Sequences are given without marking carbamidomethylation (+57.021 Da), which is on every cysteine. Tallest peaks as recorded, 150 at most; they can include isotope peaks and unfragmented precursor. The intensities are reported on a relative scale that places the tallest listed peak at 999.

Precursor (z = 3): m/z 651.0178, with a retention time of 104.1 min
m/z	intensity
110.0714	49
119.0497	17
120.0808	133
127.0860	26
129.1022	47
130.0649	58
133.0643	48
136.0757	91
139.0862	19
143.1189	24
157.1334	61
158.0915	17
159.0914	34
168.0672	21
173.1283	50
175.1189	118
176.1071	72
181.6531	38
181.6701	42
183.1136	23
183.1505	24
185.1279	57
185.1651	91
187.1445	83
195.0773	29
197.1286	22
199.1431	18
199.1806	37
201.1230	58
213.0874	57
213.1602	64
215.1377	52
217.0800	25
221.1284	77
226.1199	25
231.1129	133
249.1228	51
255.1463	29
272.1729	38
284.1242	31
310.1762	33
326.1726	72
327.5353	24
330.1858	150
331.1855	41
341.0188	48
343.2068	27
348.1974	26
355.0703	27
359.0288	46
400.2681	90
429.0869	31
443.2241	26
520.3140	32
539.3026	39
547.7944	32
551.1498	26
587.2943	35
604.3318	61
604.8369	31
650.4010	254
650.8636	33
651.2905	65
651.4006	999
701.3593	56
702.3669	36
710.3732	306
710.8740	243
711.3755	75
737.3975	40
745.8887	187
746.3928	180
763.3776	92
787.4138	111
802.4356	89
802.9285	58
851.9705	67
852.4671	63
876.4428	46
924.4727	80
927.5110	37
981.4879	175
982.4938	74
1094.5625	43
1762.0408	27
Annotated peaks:
- 175.1189: y(1)
- 272.1729: y(2)
- 400.2681: y(3)
- 787.4138: y(7)
- 924.4727: y(8)
- 981.4879: y(9)
- 1094.5625: y(10)
- 547.7944: y(10)++
- 604.3318: y(11)++
- 710.3732: y(13)++
- 745.8887: y(14)++
- 802.4356: y(15)++
- 851.9705: y(16)++
- 249.1228: b(2)
- 348.1974: b(3)
- 158.0915: y(1)-NH3
- 255.1463: y(2)-NH3
- 701.3593: y(13)-H2O++
- 231.1129: b(2)-H2O
- 330.1858: b(3)-H2O
- 221.1284: a(2)
- 157.1334: internal IA-CO
- 173.1283: internal TV-CO
- 183.1136: internal TV-H2O
- 185.1279: internal IA
- 185.1651: internal VI-CO
- 201.1230: internal TV
- 213.0874: internal PD
- 213.1602: internal VI
- 284.1242: internal APD
- 326.1726: internal PDL
- 110.0714: imm H
- 120.0808: imm F
- 331.1855: b(3)-H2O isotope
- 604.8369: y(11)++ isotope
- 710.8740: y(13)++ isotope
- 711.3755: y(13)++ 2nd isotope
- 746.3928: y(14)++ isotope
- 852.4671: y(16)++ isotope
- 982.4938: y(9) isotope
Sequence: FTVIAPDLLGHGQSDKPR
Probability correct: 99%
Precursor error: -0.4 ppm
Cleavages seen: 12 of 17
Protein match: Uncharacterized protein Rv2715 (Rv2715, P9WNH3)
Protein's organism: Mycobacterium tuberculosis
Neutral mass: 1950.032 Da

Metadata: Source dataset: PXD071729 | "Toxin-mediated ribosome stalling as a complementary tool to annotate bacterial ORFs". Material from Mycobacterium tuberculosis H37Rv was analysed. Proteins were cut into peptides with trypsin. The mass spectrometer was Orbitrap Eclipse.